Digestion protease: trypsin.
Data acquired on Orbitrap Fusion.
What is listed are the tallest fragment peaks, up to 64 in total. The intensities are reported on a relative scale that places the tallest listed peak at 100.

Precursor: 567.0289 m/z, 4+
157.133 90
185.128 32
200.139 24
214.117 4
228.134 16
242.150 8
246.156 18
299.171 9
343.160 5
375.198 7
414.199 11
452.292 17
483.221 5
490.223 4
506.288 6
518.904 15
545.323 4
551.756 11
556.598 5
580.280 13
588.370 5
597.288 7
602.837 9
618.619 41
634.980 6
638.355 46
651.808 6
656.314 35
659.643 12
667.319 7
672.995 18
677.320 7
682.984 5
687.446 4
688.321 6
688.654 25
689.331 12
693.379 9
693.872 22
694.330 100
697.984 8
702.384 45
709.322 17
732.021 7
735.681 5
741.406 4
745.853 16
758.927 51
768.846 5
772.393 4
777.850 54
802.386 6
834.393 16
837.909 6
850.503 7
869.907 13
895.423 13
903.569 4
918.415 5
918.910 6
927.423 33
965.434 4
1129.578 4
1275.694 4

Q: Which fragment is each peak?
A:
| m/z | ion |
|---|---|
| 694.330 | y18(3+) |
| 157.133 | a2 |
| 777.850 | y13(2+) |
| 618.619 | y16(3+) |
| 656.314 | y17(3+) |
| 927.423 | y16(2+) |
| 185.128 | b2 |
| 200.139 | internal-AK |
| 246.156 | y2 |
| 709.322 | y12(2+) |
| 834.393 | y14(2+) |
| 745.853 | y13-CH4SO(2+) |
| 228.134 | internal-LN |
| 518.904 | y13(3+) |
| 869.907 | y15(2+) |
| 895.423 | y16-CH4SO(2+) |
| 580.280 | y15(3+) |
| 551.756 | y9(2+) |
| 414.199 | internal-NLDA |
| 299.171 | b3 |
| 375.198 | y3 |
| 732.021 | y19(3+) |
| 677.320 | y12-CH4SO(2+) |
| 918.910 | y16-NH3(2+) |
| 651.808 | y11(2+) |
| 837.909 | y15-CH4SO(2+) |
| 768.846 | y13-H2O(2+) |
| 343.160 | internal-NLD |
| 483.221 | y8(2+) |
| 918.415 | y16-H2O(2+) |
| 556.598 | y14(3+) |
| 490.223 | y4 |
| 965.434 | y8 |
| 772.393 | y7-CH4SO |

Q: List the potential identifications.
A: ALNLDAIHDTVHEM(ox)AKDEAR (99%)